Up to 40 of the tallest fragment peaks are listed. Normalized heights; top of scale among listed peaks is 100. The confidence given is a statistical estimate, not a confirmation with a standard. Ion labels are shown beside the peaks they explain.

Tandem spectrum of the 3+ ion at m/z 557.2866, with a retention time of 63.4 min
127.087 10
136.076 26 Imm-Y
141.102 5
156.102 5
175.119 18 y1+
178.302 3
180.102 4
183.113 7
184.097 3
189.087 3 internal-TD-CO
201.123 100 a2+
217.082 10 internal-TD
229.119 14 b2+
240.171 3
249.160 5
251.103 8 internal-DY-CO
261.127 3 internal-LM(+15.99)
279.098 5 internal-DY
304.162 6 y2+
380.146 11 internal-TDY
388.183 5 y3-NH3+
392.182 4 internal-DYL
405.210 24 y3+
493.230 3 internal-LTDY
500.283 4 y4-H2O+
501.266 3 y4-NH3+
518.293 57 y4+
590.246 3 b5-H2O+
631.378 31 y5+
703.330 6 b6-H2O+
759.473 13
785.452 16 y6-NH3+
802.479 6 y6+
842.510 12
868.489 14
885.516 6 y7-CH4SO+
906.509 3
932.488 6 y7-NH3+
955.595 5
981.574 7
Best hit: DLTDYLM(+15.99)K(+43.01)ILTER (confidence 90%)
Mods: oxidation on M7 and carbamylation on K8
Calculated monoisotopic mass: 1668.8393 Da
Intensity explained: 80%
Cleavages seen: 7 of 12
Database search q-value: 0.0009
Residues whose order the peaks leave open: D1-L2, T3-M7

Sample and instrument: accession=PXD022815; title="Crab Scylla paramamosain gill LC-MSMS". Taxon: Scylla paramamosain. The digest was prepared with trypsin. Acquired on Orbitrap Fusion Lumos with HCD.